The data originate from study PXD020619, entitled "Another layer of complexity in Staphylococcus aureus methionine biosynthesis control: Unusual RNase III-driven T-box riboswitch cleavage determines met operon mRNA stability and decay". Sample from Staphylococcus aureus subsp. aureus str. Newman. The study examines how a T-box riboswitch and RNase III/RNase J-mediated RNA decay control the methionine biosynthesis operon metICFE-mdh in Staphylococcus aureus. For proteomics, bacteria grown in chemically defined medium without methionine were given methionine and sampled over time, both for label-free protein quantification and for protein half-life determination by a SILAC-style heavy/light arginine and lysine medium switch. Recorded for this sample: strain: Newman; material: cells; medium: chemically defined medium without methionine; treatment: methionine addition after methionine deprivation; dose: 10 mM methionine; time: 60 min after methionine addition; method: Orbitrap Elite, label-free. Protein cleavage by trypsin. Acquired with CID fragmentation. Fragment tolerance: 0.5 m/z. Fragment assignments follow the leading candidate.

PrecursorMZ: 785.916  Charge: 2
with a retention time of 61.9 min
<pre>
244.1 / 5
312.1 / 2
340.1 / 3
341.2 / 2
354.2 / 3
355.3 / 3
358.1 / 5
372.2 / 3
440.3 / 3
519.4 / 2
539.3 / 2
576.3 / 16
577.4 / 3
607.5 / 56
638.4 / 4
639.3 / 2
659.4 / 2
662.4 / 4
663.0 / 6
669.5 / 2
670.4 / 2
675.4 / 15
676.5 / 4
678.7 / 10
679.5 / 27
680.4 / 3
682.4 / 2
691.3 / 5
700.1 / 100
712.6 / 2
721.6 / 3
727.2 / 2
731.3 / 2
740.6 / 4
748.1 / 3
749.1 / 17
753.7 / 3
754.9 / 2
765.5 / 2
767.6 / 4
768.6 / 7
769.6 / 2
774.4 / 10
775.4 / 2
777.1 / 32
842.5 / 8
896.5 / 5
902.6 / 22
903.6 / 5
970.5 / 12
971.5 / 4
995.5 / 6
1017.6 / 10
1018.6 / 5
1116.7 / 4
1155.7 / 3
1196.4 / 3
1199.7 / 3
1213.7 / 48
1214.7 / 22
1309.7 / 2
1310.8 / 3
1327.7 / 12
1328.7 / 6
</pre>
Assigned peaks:
* 244.1 = y2 +PK
* 372.2 = y3 +Q
* 519.4 = y4 +F
* 576.3 = y5 +G
* 675.4 = y6 +V
* 774.4 = y7 +V
* 902.6 = y8 +K
* 1017.6 = y9 +D
* 1116.7 = y10 +V
* 1213.7 = y11 +P
* 607.5 = y11++
* 700.1 = y13++ +GQ
* 358.1 = b3 +(cam)-DGQ
* 896.5 = b8
* 995.5 = b9 +V
* 1199.7 = b11 +GF
* 1327.7 = b12 +Q
* 354.2 = y3-H2O
* 355.3 = y3-NH3
* 340.1 = b3-H2O
* 1309.7 = b12-H2O
* 777.1 = p-H2O++
* 577.4 = y5 13C
* 676.5 = y6 13C
* 775.4 = y7 13C
* 903.6 = y8 13C
* 1018.6 = y9 13C
* 1214.7 = y11 13C
* 1328.7 = b12 13C
First choice: (cam)-DGQPVDKVVGFQPK
Estimated probability: 60%
Could also be: D(cam)GQPVDKVVGFQPK 10%
Neutral mass: 1569.817 Da